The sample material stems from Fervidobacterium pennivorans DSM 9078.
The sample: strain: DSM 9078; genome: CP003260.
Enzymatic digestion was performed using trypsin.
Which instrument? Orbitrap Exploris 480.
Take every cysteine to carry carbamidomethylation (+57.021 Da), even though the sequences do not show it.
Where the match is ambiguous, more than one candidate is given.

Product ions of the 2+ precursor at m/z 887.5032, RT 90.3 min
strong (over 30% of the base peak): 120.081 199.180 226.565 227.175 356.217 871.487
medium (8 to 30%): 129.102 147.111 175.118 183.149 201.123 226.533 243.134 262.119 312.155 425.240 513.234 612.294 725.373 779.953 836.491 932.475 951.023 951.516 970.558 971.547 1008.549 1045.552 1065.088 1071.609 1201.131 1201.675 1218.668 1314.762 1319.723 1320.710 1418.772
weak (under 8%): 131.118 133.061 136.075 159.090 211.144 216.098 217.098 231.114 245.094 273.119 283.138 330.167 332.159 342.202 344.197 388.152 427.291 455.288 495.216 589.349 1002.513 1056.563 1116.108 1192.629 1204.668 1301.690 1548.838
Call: LIEVTFTVPNATEVIK
ID confidence: 0.99
Mods: none | Chemical formula: C82H136N18O25 | Bond coverage: 9 of 15 | Species: Fervidobacterium pennivorans
Ion assignments: imm F = 120.081, y1-18 = 129.102, y1 = 147.111, a2 = 199.180, int. VT = 201.123, b2 = 227.175, int. IE = 243.134, int. PNA = 283.138, int. EVT-18 = 312.155, int. EVT = 330.167, int. IEV = 342.202, b3 = 356.217, a4 = 427.291, b4 = 455.288, y5 = 589.349, int. PNATEV = 612.294, y8 = 871.487, y9 = 970.558, y10 = 1071.609, y11 = 1218.668, y12-18 = 1301.690, y12 = 1319.723, y13 = 1418.772